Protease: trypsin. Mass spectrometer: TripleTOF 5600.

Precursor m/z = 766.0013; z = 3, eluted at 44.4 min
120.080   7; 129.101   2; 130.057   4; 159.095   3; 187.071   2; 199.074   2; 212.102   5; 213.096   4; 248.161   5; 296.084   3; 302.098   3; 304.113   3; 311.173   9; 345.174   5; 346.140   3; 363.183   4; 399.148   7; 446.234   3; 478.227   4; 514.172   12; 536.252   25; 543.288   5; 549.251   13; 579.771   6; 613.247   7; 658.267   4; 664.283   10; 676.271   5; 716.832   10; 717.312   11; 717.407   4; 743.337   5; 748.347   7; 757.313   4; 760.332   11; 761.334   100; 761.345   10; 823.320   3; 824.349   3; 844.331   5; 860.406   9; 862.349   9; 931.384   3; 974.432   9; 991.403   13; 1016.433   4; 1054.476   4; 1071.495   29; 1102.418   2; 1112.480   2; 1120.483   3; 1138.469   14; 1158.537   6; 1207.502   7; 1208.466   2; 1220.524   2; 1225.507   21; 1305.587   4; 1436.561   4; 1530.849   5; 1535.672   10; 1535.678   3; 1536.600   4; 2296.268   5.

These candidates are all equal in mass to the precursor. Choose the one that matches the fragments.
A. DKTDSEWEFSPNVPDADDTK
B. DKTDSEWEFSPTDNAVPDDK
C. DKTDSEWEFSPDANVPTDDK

Candidate A, DKTDSEWEFSPNVPDADDTK. Tally of matched b and y ions: 20 for A, 13 for B and 13 for C.

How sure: 99%
Labelled peaks:
  248.161 y2+ +TK
  363.183 y3+ +D
  549.251 y5+ +AD
  664.283 y6+ +D
  761.334 y7+ +P
  860.406 y8+ +V
  974.432 y9+ +N
  1071.495 y10+ +P
  536.252 y10++
  1158.537 y11+ +S
  579.771 y11++
  1305.587 y12+ +F
  345.174 b3+ +DKT
  676.271 b6+ +DSE
  862.349 b7+ +W
  991.403 b8+ +E
  1138.469 b9+ +F
  1225.507 b10+ +S
  613.247 b10++
  1535.672 b13+ +PNV
  129.101 y1-H2O+
  1054.476 y10-NH3+
  658.267 b6-H2O+
  844.331 b7-H2O+
  1207.502 b10-H2O+
  1208.466 b10-NH3+
  760.332 p-NH3+++
  187.071 internal DA
  212.102 internal PN
  302.098 internal DAD
  304.113 internal TDS
  311.173 internal PNV
  399.148 internal PDAD
  120.080 Imm-F